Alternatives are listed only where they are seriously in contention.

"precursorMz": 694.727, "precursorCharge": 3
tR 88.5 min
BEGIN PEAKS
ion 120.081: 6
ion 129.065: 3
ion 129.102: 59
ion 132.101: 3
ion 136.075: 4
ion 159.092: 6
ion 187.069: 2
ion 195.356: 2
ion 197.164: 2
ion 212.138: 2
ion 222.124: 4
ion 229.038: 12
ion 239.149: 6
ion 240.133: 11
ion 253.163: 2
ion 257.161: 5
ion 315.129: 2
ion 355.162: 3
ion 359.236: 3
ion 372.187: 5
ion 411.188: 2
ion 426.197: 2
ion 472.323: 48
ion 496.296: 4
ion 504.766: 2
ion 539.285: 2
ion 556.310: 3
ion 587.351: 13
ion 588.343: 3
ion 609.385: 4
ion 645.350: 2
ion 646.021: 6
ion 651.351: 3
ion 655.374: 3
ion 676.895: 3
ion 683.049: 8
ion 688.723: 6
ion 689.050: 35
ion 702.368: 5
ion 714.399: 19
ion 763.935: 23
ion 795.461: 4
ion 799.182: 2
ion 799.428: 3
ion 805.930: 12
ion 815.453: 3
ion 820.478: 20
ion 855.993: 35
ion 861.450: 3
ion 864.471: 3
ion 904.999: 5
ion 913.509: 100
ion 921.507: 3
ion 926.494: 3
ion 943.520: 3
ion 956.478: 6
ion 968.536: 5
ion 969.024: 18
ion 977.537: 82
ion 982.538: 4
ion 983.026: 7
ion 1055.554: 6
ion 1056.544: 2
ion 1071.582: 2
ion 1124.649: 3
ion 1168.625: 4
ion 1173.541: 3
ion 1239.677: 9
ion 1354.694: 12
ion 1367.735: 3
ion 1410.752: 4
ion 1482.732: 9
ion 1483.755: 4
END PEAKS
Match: KQDALVSLRQQLDDLRAL
Probability correct: 99%
Modifications: none
Molecular formula: C89H156N28O29
Theoretical neutral mass: 2081.1593 Da
Share of listed intensity explained: 69%
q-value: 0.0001
From protein: Protein RUFY3 (RUFY3, Q7L099)
Species: Homo sapiens
Residues the ladder does not order: S7-R9, R16-A17
Peak identities: [(132.101, "y1"), (359.236, "y3"), (472.323, "y4"), (587.351, "y5"), (702.368, "y6"), (815.453, "y7"), (943.520, "y8"), (1071.582, "y9"), (714.399, "y12++"), (763.935, "y13++"), (820.478, "y14++"), (855.993, "y15++"), (913.509, "y16++"), (977.537, "y17++"), (257.161, "b2"), (372.187, "b3"), (556.310, "b5"), (655.374, "b6"), (805.930, "b14++"), (926.494, "y8-NH3"), (1410.752, "y12-NH3"), (904.999, "y16-NH3++"), (968.536, "y17-H2O++"), (969.024, "y17-NH3++"), (239.149, "b2-H2O"), (240.133, "b2-NH3"), (120.081, "b2-H2O++"), (355.162, "b3-NH3"), (426.197, "b4-NH3"), (539.285, "b5-NH3"), (688.723, "precursor-H2O+++"), (689.050, "precursor-NH3+++"), (187.069, "DA internal"), (315.129, "QDA internal")]

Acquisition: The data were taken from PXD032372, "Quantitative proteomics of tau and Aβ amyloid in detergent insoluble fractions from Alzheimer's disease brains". The sample is from Homo sapiens. 1% sarkosyl extraction of frontal cortex, 100,000g pellet, trypsin or Lys-N digestion, stable isotope labelled standards, label-free LC-MS/MS on Orbitrap. Conditions of this sample: material: frontal cortex; clinical group: Alzheimer's disease. Proteins were subjected to digestion with Lys-N. Precursors were fragmented using HCD; instrument: Orbitrap Eclipse.